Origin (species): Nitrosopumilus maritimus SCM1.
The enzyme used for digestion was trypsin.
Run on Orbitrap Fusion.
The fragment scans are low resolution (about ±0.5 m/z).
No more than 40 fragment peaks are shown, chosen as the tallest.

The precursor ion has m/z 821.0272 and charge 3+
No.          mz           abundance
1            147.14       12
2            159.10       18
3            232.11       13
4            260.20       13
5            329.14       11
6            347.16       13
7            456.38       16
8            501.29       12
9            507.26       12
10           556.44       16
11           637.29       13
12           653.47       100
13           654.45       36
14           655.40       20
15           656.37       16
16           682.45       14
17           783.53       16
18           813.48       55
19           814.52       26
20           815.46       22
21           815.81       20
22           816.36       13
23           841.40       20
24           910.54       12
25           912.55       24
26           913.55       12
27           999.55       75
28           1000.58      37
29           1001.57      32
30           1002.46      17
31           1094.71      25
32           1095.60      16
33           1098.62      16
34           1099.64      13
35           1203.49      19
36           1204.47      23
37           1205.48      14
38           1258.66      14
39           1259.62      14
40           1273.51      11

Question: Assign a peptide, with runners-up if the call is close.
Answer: EHDC(+57.02)IWC(+57.02)MAC(+57.02)VSVC(+57.02)PPQAIK
ID confidence: high, 99%

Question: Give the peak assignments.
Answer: 147.14 y1, 159.10 imm. W, 260.20 y2, 501.29 b7++, 556.44 y5, 637.29 b5-H2O, 653.47 y6, 654.45 y6 isotope, 682.45 b10++, 813.48 y7, 814.52 y7 isotope, 841.40 b6, 912.55 y8, 913.55 y8 isotope, 999.55 y9, 1000.58 y9 isotope, 1098.62 y10, 1099.64 y10 isotope, 1203.49 b9, 1258.66 y11

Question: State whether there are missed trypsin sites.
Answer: None.

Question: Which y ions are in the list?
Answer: y1, y2, y5, y6, y7, y8, y9, y10 and y11.